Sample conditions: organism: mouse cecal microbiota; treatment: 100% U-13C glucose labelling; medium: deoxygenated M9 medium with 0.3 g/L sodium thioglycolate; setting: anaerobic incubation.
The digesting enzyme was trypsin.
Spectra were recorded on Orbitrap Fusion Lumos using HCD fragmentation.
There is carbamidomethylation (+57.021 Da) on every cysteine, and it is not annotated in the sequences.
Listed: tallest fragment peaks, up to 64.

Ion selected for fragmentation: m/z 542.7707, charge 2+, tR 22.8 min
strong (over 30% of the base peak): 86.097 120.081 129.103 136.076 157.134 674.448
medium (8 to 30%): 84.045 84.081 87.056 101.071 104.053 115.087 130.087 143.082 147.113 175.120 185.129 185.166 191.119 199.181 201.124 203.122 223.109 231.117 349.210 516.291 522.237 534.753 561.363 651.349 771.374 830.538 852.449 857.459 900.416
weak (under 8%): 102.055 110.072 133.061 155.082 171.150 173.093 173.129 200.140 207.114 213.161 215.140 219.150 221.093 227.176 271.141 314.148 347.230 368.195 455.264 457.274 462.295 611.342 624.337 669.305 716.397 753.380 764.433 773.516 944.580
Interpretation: ALECYTSIK 99%
Modifications: only the fixed ones
Calculated mass: 1083.5270 Da
Precursor mass error: -0.2 ppm
Matched intensity: 40%
Cleavages seen: 5 of 8
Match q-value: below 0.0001
Observed mass: 1083.527 Da
Fragment annotation: 84.045 = imm(E-18) | 84.081 = imm(K-17) | 86.097 = imm(L/I) | 102.055 = imm(E) | 129.103 = y1-18 | 130.087 = y1-17 | 136.076 = imm(Y) | 147.113 = y1 | 157.134 = a2 | 185.129 = b2 | 347.230 = y3 | 611.342 = y5 | 771.374 = y6 | 900.416 = y7